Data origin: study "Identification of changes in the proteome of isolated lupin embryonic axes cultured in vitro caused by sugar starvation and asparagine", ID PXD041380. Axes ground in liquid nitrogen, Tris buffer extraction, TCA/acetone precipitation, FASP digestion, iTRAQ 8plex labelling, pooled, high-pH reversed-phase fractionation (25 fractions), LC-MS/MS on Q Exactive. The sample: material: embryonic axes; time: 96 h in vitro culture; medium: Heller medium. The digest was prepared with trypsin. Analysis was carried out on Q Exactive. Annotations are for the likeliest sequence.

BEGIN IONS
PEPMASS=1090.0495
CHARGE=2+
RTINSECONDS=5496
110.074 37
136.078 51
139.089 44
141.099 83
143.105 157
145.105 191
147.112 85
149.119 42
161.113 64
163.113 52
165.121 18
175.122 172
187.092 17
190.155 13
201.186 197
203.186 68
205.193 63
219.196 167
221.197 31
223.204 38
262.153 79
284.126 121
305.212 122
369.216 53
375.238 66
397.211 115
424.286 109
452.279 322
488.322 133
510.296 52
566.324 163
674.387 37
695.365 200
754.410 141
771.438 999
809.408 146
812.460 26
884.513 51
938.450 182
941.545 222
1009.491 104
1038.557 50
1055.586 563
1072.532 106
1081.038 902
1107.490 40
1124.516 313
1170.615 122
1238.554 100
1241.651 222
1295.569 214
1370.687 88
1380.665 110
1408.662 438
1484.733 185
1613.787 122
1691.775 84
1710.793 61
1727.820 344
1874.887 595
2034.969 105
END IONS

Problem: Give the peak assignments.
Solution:
175.12,y_1 +R
262.15,y_2 +S
375.24,y_3 +I
488.32,y_4 +I
674.39,y_6 +GE
771.44,y_7 +P
884.51,y_8 +I
941.55,y_9 +G
1055.59,y_10 +N
1170.62,y_11 +D
1241.65,y_12 +A
1370.69,y_13 +E
1484.73,y_14 +N
1613.79,y_15 +E
1727.82,y_16 +N
452.28,b_1 +[+304.2054]-F
566.32,b_2 +N
695.37,b_3 +E
809.41,b_4 +N
938.45,b_5 +E
1009.49,b_6 +A
1124.52,b_7 +D
1238.55,b_8 +N
1295.57,b_9 +G
1408.66,b_10 +I
1691.78,b_13 +PGE
754.41,y_7-NH3
1038.56,y_10-NH3
1710.79,y_16-NH3
1107.49,b_7-NH3
424.29,a_1
1380.67,a_10
1081.04,precursor-H2O 2+
284.13,PGE internal
397.21,IPGE internal
510.30,PGEII internal
305.21,intact tag

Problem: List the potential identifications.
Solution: [+304.2054]-FNENEADNGIPGEIISR
Match probability: 99%
Other possibilities: none